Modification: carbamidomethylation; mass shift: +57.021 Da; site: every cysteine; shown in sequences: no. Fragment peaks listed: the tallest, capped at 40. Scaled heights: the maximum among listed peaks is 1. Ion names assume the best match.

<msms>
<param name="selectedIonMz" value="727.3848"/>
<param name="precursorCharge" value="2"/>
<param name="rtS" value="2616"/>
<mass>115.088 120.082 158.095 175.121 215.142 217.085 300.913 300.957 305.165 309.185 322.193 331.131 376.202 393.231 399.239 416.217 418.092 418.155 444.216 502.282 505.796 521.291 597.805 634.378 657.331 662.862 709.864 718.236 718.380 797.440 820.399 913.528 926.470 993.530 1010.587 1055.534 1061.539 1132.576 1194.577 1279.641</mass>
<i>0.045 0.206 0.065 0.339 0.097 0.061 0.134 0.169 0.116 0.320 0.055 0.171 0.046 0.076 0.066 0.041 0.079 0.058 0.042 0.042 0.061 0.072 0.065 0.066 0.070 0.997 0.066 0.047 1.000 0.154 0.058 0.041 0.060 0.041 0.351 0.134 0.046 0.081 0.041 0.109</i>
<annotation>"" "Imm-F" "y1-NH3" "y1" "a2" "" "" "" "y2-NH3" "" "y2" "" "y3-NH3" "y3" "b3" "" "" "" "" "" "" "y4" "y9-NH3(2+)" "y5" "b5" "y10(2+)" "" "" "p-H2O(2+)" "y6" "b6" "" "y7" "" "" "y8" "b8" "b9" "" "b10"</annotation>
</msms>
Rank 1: ELREEYLQAFR, high, 99%
Modified residues: none | Precursor error: +13.0 ppm | Bond coverage: 9 of 10 | Protein: UPF0291 protein CKN69_07505 (CKN69_07505, A0A2R7ZZM5) | Protein positions: 32-42 | Organism: Carnobacterium divergens | Observed mass: 1452.755 Da
Likely also present: SENLPANLIQAQR (2+), giving b2 217.085, b3 331.131, b4 444.216, y4 502.282, y8 913.528, y9 1010.587

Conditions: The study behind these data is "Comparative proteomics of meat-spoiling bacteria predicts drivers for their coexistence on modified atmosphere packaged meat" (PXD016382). Sample details: material: bacterial cells; medium: meat simulation medium; time: exponential growth phase. Digestion was done with trypsin. Instrument used: Q Exactive HF-X. Fragmentation used: HCD.